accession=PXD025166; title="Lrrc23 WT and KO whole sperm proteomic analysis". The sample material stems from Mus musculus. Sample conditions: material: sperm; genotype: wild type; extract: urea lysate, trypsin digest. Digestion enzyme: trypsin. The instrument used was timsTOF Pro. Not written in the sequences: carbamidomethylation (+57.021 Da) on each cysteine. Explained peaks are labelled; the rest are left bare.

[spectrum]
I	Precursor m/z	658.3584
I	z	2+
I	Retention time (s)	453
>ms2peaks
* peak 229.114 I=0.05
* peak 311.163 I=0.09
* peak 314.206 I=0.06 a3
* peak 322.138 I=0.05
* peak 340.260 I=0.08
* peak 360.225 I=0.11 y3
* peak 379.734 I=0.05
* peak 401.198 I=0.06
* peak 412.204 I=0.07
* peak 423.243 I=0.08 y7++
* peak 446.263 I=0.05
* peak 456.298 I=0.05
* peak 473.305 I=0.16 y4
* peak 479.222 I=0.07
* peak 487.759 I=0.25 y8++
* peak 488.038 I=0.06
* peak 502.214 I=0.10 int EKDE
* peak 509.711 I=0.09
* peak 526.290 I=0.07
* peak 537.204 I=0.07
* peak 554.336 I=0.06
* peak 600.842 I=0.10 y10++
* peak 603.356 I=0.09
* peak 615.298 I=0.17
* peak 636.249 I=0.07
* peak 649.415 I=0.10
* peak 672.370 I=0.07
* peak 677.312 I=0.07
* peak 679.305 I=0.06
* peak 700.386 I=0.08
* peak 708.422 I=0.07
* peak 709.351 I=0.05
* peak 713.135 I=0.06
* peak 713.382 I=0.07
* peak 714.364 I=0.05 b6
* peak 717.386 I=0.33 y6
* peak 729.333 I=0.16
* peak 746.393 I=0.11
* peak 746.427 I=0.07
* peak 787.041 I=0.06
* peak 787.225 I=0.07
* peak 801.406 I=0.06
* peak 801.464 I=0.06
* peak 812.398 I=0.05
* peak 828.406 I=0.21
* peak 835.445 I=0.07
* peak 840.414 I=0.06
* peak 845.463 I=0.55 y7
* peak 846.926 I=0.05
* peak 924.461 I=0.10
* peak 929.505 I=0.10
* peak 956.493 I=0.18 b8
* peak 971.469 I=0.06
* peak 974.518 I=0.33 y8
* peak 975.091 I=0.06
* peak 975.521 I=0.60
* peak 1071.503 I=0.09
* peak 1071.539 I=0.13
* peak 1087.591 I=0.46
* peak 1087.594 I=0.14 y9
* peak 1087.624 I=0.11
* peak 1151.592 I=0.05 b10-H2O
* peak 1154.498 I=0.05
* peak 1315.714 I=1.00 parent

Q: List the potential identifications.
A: {"DIIEKDELNVK": 0.99}

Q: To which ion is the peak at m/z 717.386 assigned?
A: The ion y6 accounts for m/z 717.386: the last 6 residues (DELNVK), charge 1+.